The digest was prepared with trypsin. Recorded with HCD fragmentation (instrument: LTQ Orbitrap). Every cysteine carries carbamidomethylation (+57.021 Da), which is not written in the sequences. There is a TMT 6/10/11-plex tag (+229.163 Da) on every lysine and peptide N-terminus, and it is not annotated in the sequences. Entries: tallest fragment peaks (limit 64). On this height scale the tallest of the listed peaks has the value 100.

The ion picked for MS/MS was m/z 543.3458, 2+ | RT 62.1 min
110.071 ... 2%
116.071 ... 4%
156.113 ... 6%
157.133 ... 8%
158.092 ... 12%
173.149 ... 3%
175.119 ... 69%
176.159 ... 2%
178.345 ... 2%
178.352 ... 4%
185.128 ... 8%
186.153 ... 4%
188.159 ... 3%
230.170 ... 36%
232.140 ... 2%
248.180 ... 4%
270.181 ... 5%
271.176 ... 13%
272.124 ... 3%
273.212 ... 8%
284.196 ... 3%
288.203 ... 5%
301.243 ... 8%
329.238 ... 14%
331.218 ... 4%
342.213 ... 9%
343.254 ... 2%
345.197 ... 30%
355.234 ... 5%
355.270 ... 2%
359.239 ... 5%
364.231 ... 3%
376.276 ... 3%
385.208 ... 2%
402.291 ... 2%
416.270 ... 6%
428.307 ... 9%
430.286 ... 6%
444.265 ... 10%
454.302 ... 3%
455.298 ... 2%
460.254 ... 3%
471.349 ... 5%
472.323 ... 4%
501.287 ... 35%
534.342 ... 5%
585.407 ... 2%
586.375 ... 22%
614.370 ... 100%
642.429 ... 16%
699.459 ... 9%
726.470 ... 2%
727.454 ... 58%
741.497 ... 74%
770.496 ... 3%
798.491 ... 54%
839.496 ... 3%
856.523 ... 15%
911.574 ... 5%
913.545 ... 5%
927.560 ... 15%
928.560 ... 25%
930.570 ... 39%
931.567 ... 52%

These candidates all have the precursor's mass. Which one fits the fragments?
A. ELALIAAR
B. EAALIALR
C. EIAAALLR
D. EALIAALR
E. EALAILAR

Selected: B, EAALIALR. b and y ion matches: 2 for A, 10 for B, 6 for C, 6 for D and 6 for E.

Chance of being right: 0.98
Assigned peaks: 175.12 is y1+, 288.20 is y2+, 359.24 is y3+, 472.32 is y4+, 585.41 is y5+, 501.29 is b3+, 614.37 is b4+, 727.45 is b5+, 798.49 is b6+, 911.57 is b7+, 158.09 is y1-NH3+, 271.18 is y2-NH3+, 342.21 is y3-NH3+, 455.30 is y4-NH3+, 331.22 is a1+, 586.38 is a4+, 699.46 is a5+, 770.50 is a6+, 534.34 is precursor-H2O++, 157.13 is internal AL-CO, 185.13 is internal AL, 230.17 is intact tag